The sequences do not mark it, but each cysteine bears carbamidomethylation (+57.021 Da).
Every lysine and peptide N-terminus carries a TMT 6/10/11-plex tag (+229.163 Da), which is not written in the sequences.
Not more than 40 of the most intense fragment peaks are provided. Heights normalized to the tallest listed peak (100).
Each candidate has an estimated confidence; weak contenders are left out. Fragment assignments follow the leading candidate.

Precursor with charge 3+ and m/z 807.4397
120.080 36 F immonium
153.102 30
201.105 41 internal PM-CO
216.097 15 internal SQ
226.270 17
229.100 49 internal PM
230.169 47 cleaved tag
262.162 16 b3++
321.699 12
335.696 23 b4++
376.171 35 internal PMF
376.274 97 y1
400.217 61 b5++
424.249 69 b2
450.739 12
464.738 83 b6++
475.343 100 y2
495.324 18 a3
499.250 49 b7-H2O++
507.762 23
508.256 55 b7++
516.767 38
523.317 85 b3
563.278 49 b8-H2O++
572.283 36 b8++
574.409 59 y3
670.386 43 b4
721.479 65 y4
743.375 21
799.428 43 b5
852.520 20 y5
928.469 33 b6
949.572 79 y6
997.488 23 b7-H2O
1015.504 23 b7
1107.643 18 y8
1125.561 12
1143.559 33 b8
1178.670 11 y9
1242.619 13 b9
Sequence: GHVFEESQVAGTPMFVVK (prob. 0.99)
Mods: only the fixed ones
Calculated monoisotopic mass: 2419.2975 Da
Error: -0.1 ppm
Intensity explained: 90%
Cleavages seen: 15 of 17
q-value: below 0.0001
From protein: Elongation factor 2 (EEF2, P13639)
Position in protein: 768-785
Taxon: Homo sapiens
Neutral mass: 2419.297 Da
Order taken from the database: G1-H2, G11-T12

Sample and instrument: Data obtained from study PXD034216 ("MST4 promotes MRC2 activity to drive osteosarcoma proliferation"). The sample material stems from Homo sapiens. Sample details: strain: SaOS-2; material: osteosarcoma cells; tmt mix: MST4 overexpression and empty vector control, three replicates each. The digesting enzyme was trypsin. Fragmentation was carried out by HCD, with Orbitrap Fusion as the instrument.